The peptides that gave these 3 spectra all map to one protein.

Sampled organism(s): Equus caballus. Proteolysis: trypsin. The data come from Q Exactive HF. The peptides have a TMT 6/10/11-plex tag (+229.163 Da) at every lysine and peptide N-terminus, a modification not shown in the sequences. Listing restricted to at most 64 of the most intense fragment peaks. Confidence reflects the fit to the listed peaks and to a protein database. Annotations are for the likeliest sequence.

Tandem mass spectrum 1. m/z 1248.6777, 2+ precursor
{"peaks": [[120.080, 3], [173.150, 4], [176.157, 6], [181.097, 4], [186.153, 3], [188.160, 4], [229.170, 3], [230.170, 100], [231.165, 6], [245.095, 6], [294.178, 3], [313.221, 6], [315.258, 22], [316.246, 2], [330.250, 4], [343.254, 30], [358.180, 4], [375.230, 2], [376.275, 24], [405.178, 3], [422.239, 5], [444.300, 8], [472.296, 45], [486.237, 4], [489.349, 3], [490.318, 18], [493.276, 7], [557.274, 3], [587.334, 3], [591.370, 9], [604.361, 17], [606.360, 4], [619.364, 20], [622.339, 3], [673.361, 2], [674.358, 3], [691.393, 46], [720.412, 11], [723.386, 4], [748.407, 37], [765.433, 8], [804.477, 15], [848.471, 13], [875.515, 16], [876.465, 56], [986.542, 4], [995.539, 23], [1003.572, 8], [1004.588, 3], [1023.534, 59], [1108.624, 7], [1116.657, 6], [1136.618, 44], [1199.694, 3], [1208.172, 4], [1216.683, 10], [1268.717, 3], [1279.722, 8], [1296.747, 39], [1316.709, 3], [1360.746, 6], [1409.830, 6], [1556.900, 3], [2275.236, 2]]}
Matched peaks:
  376.28 y1 +K
  490.32 y2 +N
  604.36 y3 +N
  691.39 y4 +S
  804.48 y5 +I
  875.52 y6 +A
  1003.57 y7 +Q
  1116.66 y8 +L
  1360.75 y10 +PM[Oxidation]
  343.25 b1 +I
  472.30 b2 +E
  619.36 b3 +F
  748.41 b4 +E
  876.47 b5 +Q
  1023.53 b6 +F
  1136.62 b7 +L
  587.33 y3-NH3
  986.54 y7-NH3
  1199.69 y9-CH4SO
  1296.75 y10-CH4SO
  1409.83 y11-CH4SO
  1556.90 y12-CH4SO
  1316.71 b9-CH4SO
  315.26 a1
  444.30 a2
  591.37 a3
  720.41 a4
  848.47 a5
  995.54 a6
  1108.62 a7
  1216.68 precursor-CH4SO(2+)
  245.10 internal-PM[Oxidation]
  358.18 internal-LPM[Oxidation]
  405.18 internal-FEQ
  486.24 internal-PM[Oxidation]LQ
  557.27 internal-PM[Oxidation]LQA
  120.08 immonium F
  230.17 cleaved tag
Proposed peptide: IEFEQFLPM[Oxidation]LQAISNNK, probability 99%

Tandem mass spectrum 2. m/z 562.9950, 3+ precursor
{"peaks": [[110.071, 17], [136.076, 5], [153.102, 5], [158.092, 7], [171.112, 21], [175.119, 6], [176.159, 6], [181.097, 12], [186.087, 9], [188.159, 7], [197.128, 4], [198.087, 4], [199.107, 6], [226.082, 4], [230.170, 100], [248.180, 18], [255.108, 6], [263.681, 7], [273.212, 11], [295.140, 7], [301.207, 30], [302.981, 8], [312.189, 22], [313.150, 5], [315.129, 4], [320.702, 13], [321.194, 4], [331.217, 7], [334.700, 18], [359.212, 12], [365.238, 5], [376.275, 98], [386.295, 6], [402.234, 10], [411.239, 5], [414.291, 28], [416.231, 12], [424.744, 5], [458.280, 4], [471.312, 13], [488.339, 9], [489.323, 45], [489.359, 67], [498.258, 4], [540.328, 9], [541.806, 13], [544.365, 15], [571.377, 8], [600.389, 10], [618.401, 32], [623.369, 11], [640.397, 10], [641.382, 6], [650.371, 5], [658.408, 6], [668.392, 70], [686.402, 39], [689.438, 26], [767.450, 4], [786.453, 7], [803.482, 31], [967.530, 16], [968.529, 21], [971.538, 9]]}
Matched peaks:
  376.28 y1 +K
  489.36 y2 +I
  618.40 y3 +E
  689.44 y4 +A
  803.48 y5 +N
  301.21 b1 +A
  414.29 b2 +L
  471.31 b3 +G
  686.40 b5 +TN
  600.39 y3-H2O
  786.45 y5-NH3
  668.39 b5-H2O
  273.21 a1
  386.30 a2
  658.41 a5
  158.09 internal-NA-CO
  171.11 internal-LG
  181.10 internal-PT-H2O
  186.09 internal-NA
  199.11 internal-PT
  295.14 internal-TNP-H2O
  313.15 internal-TNP
  315.13 internal-NAE
  230.17 cleaved tag
Proposed peptide: ALGTNPTNAEIK, probability 99%

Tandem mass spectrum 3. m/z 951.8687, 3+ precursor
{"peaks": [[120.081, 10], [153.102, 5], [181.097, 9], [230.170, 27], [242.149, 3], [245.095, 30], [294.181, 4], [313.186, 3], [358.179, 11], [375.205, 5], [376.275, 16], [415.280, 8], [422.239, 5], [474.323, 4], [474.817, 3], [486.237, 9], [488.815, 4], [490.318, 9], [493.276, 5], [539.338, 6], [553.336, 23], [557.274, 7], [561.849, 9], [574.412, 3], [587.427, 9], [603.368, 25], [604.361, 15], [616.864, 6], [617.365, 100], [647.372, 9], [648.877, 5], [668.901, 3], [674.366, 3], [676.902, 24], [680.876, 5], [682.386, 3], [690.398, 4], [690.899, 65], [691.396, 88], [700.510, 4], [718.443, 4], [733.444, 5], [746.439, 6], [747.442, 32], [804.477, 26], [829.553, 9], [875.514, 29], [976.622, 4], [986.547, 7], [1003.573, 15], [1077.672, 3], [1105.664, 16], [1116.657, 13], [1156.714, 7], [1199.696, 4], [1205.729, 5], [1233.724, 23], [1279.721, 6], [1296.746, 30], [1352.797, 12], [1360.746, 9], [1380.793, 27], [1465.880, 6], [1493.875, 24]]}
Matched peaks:
  376.28 y1 +K
  490.32 y2 +N
  604.36 y3 +N
  691.40 y4 +S
  804.48 y5 +I
  875.51 y6 +A
  1003.57 y7 +Q
  1116.66 y8 +L
  1360.75 y10 +PM[Oxidation]
  680.88 y10(2+)
  587.43 b1 +K
  700.51 b2 +I
  829.55 b3 +E
  415.28 b3(2+)
  976.62 b4 +F
  488.82 b4(2+)
  1105.66 b5 +E
  553.34 b5(2+)
  1233.72 b6 +Q
  617.37 b6(2+)
  1380.79 b7 +F
  690.90 b7(2+)
  1493.88 b8 +L
  747.44 b8(2+)
  674.37 y4-NH3
  986.55 y7-NH3
  1199.70 y9-CH4SO
  1296.75 y10-CH4SO
  648.88 y10-CH4SO(2+)
  682.39 b7-NH3(2+)
  1077.67 a5
  1205.73 a6
  1352.80 a7
  1465.88 a8
  242.15 internal-LQ
  245.10 internal-PM[Oxidation]
  313.19 internal-LQA
  358.18 internal-LPM[Oxidation]
  486.24 internal-PM[Oxidation]LQ
  557.27 internal-PM[Oxidation]LQA
  120.08 immonium F
  230.17 cleaved tag
Proposed peptide: KIEFEQFLPM[Oxidation]LQAISNNK, probability 99%

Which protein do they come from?
Myosin light chain 1/3, skeletal muscle isoform (MYL1, F7AX54).

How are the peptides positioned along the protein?
ALGTNPTNAEIK (81-92), KIEFEQFLPMLQAISNNK (107-124), IEFEQFLPMLQAISNNK (108-124).

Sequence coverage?
30 of its 194 residues (15%).